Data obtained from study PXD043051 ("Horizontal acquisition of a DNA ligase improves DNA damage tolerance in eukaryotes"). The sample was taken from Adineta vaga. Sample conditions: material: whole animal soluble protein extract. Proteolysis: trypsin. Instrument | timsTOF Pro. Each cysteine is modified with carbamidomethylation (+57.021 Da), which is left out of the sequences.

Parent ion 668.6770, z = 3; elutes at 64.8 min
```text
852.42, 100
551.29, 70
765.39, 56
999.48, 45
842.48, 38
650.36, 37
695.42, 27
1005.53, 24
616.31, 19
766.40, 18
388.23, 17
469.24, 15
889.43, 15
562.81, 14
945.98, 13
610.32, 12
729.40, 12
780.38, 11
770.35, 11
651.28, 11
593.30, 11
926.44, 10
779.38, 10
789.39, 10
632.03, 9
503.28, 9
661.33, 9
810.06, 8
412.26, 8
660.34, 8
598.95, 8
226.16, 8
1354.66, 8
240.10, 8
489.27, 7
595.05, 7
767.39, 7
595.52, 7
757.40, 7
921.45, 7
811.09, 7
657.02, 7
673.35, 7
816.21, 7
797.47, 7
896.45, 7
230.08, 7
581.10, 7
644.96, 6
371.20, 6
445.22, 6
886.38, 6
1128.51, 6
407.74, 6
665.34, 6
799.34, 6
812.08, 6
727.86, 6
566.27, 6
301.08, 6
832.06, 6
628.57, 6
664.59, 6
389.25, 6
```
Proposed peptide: ILKPGGEFYFSDVYVNR (very strong)
Elemental formula: C95H138N22O26
Monoisotopic mass: 2003.0153 Da
Precursor mass error: -3.0 ppm
Share of listed intensity explained: 54%
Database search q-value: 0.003
Order not shown by the fragments: K3-E7, V15-R17
Fragment matches:
```text
852.42, 100 = y7+
551.29, 70 = y4+
765.39, 56 = y6+
999.48, 45 = y8+
842.48, 38 = b8+
650.36, 37 = y5+
695.42, 27 = b7+
1005.53, 24 = b9+
616.31, 19 = ?
766.40, 18 = ?
388.23, 17 = y3+
469.24, 15 = ?
889.43, 15 = y15++
562.81, 14 = ?
945.98, 13 = y16++
610.32, 12 = ?
729.40, 12 = ?
780.38, 11 = ?
770.35, 11 = ?
651.28, 11 = int PGGEFY
593.30, 11 = ?
926.44, 10 = ?
779.38, 10 = ?
789.39, 10 = ?
632.03, 9 = ?
503.28, 9 = b9++
661.33, 9 = ?
810.06, 8 = ?
412.26, 8 = ?
660.34, 8 = ?
598.95, 8 = ?
226.16, 8 = ?
1354.66, 8 = b12+
240.10, 8 = ?
489.27, 7 = ?
595.05, 7 = ?
767.39, 7 = ?
595.52, 7 = ?
757.40, 7 = ?
921.45, 7 = ?
811.09, 7 = ?
657.02, 7 = ?
673.35, 7 = ?
816.21, 7 = ?
797.47, 7 = ?
896.45, 7 = ?
230.08, 7 = ?
581.10, 7 = ?
644.96, 6 = ?
371.20, 6 = y3-NH3+
445.22, 6 = ?
886.38, 6 = ?
1128.51, 6 = ?
407.74, 6 = ?
665.34, 6 = ?
799.34, 6 = ?
812.08, 6 = ?
727.86, 6 = ?
566.27, 6 = ?
301.08, 6 = ?
832.06, 6 = ?
628.57, 6 = ?
664.59, 6 = ?
389.25, 6 = ?
```